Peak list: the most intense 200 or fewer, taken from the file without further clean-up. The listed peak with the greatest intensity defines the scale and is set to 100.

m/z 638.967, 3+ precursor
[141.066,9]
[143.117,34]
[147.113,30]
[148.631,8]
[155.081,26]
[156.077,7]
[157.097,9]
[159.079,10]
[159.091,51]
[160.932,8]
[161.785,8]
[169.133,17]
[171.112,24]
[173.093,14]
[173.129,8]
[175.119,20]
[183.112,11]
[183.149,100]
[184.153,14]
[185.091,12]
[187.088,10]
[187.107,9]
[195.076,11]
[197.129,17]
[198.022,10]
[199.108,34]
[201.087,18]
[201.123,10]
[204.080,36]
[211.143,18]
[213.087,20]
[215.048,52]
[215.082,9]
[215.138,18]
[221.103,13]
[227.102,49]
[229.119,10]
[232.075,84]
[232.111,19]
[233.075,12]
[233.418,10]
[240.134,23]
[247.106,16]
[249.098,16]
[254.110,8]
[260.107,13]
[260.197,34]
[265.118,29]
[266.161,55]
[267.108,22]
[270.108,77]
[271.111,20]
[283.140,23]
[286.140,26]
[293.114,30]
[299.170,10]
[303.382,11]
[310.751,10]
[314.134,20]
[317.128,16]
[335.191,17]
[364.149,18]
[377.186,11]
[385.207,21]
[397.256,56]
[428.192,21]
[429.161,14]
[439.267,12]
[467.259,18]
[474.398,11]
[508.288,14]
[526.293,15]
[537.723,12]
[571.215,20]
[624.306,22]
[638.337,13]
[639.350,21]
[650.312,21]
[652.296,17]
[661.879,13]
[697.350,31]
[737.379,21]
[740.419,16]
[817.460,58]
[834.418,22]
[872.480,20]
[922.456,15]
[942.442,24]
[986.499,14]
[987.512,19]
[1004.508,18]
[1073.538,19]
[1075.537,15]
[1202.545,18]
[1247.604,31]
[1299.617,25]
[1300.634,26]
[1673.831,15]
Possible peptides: {"AC(+57.02)VGLDPESDMTLEHKL": "99%"}
Modifications: carbamidomethylation on C2
Molecular formula: C80H131N21O29S2
Calculated monoisotopic mass: 1913.8863 Da
Cleavages seen: 8 of 16
Termini: one end was not made by the enzyme
Annotated peaks:
ion	m/z
a_2	204.08
b_2	232.08
y_2	260.20
y_3	397.26
y_4-H2O	508.29
y_4	526.29
y_11++	650.31
y_6	740.42
y_8	986.50
y_9	1073.54
y_11	1299.62

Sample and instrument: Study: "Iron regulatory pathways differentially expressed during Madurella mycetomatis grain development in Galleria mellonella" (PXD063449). This one is from Madurella mycetomatis. Sample conditions: strain: MM55; material: mycelia; treatment: iron limitation; time: 7 days; medium: iron-deplete yeast nitrogen base with glucose and glutamine, pH 6.5; extract: SDS lysate, FASP tryptic digest. The protease here was trypsin. The fragmentation method was HCD, and the measurements were made on Q Exactive.